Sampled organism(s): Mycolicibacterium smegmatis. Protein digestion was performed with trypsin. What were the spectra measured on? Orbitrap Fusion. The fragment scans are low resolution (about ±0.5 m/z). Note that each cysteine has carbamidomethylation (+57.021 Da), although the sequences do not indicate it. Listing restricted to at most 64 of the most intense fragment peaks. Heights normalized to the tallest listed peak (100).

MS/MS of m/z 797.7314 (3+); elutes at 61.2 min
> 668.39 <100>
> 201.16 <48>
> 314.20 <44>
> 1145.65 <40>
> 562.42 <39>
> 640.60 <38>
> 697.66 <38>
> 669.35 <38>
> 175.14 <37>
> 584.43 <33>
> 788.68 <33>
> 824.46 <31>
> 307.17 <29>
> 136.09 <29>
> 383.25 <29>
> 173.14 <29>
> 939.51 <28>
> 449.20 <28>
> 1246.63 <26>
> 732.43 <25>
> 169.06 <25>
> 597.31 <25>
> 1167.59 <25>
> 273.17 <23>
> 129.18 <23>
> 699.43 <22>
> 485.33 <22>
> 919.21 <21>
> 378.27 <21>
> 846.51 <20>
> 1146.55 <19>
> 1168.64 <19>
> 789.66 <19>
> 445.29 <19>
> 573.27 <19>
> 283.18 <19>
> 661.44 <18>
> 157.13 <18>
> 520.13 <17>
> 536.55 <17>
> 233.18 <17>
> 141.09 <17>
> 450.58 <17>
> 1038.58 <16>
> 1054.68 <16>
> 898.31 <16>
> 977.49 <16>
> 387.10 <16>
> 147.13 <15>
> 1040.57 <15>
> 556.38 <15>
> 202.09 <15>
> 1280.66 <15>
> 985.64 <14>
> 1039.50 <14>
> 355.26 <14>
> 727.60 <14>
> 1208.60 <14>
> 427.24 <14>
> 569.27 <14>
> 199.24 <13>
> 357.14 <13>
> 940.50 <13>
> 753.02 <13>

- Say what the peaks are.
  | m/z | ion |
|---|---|
| 147.13 | y1+ +K |
| 307.17 | y2+ +C |
| 378.27 | y3+ +A |
| 449.20 | y4+ +A |
| 562.42 | y5+ +I |
| 661.44 | y6+ +V |
| 732.43 | y7+ +A |
| 846.51 | y8+ +N |
| 977.49 | y9+ +M |
| 573.27 | y11++ +PA |
| 387.10 | b3+ +TRE |
| 597.31 | b5+ +PL |
| 668.39 | b6+ +A |
| 383.25 | b7++ +P |
| 985.64 | b9+ +YG |
| 1246.63 | b12+ +SSS |
| 1145.65 | y11+ or y22++ |
| 136.09 | immonium Y |
| 669.35 | b6+ isotope |

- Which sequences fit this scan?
  TREPLAPYGSSSPAMNAVIAACK
Reliability: near certain, 99%

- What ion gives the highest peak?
  Identity of m/z 668.39: b6+ - the first 6 residues (TREPLA), charge 1+.

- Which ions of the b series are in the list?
  b3, b5, b6, b7, b9 and b12.

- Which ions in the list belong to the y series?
  y1, y2, y3, y4, y5, y6, y7, y8, y9 and y11.

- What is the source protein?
  Adenosylmethionine--8-amino-7-oxononanoate transaminase (MSMEG_2450, A0QV52), residues 394 to 416.